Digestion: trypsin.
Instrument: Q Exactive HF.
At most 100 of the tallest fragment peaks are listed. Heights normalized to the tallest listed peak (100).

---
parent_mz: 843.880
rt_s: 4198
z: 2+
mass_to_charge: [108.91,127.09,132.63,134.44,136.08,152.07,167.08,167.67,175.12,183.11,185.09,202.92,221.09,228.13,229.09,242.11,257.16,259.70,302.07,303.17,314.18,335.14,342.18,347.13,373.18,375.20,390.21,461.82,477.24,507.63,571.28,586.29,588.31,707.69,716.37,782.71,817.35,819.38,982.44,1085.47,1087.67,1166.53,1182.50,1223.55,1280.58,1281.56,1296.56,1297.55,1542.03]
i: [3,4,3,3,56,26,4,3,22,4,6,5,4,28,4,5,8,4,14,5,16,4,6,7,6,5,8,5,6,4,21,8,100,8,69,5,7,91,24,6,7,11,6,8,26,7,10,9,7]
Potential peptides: unassigned
Measured neutral mass: 1685.745 Da